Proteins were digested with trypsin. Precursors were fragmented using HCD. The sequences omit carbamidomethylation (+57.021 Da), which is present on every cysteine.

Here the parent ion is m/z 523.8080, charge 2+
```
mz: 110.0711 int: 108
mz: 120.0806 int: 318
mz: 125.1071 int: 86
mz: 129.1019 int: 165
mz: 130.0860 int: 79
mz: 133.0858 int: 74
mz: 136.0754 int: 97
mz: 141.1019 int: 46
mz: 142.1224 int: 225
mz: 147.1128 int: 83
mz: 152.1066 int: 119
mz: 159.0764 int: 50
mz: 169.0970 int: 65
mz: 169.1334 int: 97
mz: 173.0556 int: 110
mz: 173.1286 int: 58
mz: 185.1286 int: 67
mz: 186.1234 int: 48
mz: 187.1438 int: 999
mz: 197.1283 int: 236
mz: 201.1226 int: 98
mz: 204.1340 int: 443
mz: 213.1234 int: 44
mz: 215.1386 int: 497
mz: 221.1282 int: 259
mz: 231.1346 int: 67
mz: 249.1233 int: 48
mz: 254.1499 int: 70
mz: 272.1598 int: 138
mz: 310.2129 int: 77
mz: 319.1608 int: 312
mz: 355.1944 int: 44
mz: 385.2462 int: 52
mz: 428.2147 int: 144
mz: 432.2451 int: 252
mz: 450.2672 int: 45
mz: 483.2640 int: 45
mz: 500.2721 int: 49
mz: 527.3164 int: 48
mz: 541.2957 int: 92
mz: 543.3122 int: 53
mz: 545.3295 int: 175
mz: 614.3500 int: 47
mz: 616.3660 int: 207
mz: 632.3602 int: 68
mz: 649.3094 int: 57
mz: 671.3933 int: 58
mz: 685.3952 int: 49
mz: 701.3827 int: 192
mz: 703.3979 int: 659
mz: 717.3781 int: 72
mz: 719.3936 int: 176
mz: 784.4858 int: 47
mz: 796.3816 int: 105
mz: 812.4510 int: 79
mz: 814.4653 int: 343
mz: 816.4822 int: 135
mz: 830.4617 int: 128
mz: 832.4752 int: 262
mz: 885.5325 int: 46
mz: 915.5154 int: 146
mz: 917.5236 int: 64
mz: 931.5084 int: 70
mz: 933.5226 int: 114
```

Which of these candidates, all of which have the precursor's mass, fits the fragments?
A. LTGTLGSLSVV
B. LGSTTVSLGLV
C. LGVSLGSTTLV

Answer: A

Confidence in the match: firm, 99%
Peaks accounted for:
* 187.1438 = a2
* 197.1283 = b2-H2O
* 215.1386 = b2
* 254.1499 = b3-H2O
* 272.1598 = b3
* 355.1944 = b4-H2O
* 543.3122 = b6
* 812.4510 = b9-H2O
* 814.4653 = y9-H2O
* 830.4617 = b9
* 832.4752 = y9
* 915.5154 = y10-H2O
* 933.5226 = y10